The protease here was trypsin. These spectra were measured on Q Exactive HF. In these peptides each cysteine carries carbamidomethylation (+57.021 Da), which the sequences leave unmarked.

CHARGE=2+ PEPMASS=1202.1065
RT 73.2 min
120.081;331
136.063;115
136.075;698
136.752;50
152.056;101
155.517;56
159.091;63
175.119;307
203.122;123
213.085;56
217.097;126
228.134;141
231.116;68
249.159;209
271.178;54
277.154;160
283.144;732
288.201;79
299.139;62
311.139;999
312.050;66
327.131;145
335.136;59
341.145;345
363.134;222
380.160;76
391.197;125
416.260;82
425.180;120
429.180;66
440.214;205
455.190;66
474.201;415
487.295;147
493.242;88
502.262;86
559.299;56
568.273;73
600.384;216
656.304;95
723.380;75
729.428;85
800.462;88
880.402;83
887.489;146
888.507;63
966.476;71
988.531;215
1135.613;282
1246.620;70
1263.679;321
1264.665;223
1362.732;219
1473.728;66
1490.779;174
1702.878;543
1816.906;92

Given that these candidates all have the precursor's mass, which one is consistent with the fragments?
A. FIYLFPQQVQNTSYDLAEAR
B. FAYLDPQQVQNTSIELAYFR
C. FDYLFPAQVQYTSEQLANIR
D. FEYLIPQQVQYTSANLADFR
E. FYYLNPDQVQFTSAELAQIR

E.

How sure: secure, 99%
What each peak is: y(1) (175.12), y(2) (288.20), y(3) (416.26), y(4) (487.30), y(5) (600.38), y(6) (729.43), y(7) (800.46), y(8) (887.49), y(9) (988.53), y(10) (1135.61), y(11) (1263.68), y(12) (1362.73), y(13) (1490.78), y(15) (1702.88), y(16) (1816.91), b(2) (311.14), b(3) (474.20), y(2)-NH3 (271.18), y(10)-H2O^2 (559.30), y(11)-NH3 (1246.62), a(2) (283.14), internal-PD (213.09), internal-LN (228.13), internal-YL-CO (249.16), internal-YL (277.15), internal-YY-CO (299.14), internal-YY (327.13), internal-PDQ (341.15), internal-YLN (391.20), internal-YYL (440.21), internal-NPDQ (455.19), internal-PDQVQ (568.27), imm(F) (120.08), imm(Y) (136.08)